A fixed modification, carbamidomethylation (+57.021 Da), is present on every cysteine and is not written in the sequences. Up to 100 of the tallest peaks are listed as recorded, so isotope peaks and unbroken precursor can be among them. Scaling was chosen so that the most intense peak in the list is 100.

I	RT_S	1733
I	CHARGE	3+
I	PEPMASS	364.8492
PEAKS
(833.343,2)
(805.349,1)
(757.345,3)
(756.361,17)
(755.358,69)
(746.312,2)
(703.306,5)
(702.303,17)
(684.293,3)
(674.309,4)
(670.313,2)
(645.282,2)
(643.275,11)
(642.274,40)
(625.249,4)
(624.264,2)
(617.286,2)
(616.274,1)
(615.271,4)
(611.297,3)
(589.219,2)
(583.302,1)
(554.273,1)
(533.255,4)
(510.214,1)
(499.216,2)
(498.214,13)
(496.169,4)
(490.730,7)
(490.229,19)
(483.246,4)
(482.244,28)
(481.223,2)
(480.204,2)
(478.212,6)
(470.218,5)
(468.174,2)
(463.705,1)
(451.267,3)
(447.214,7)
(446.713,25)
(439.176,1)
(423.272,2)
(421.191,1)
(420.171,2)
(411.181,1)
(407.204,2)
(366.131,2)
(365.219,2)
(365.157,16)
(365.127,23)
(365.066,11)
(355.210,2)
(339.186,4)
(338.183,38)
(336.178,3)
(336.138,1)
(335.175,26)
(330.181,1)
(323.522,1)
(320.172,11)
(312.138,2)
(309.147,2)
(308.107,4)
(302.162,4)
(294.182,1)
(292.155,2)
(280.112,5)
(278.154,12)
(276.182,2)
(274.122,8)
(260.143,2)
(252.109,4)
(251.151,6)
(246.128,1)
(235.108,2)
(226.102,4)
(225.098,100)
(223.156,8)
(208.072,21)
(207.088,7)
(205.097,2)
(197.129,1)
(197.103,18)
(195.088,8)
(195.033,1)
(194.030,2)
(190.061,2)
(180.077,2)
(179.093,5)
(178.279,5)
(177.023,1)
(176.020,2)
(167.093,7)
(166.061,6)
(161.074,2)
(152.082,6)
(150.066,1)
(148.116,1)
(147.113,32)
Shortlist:
1) ISHICFGMK (almost certain, 99%)
Intensity explained: 75%
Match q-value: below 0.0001
Precursor neutral mass: 1091.526 Da
Residues the ladder does not order: none
Annotated peaks: int. SH (225.098), y6 (755.358), y5 (642.274), b3 (338.183), y1 (147.113), y4 (482.244), y3 (335.175), y7++ (446.713), int. CFG (365.127), y8++ (490.229), int. SH-CO (197.103), y6 M+1 (756.361), int. SHIC (498.214), y2 (278.154), y5 M+1 (643.275), b3-H2O (320.172), int. HI-CO (223.156), int. IC (274.122), int. SH-H2O (207.088), y8++ M+1 (490.730), y7++ M+1 (447.214), int. ICFG (478.212), int. HI (251.151), int. CF-CO (280.112), y4 M+1 (483.246), int. SH M+1 (226.102), y5-NH3 (625.249), int. CFGM (496.169), b3 M+1 (339.186), int. CF (308.107), b5 (611.297), y3 M+1 (336.178), b4 (451.267), y2-H2O (260.143), int. CFG M+1 (366.131), int. SHIC M+1 (499.216), int. FG (205.097), y8-H2O++ (481.223), a4 (423.272), int. IC-CO (246.128), int. HIC (411.181), int. ICF (421.191), a5 (583.302), y1 M+1 (148.116), int. FGM (336.138)

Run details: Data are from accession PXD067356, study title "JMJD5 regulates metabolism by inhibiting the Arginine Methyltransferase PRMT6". The study's record names Homo sapiens and Mus musculus. Conditions of this sample: genotype: JMJD5 catalytically dead mutant. Enzymatic digestion was performed using trypsin. The mass spectrometer used was Orbitrap Fusion Lumos, with HCD as the fragmentation method.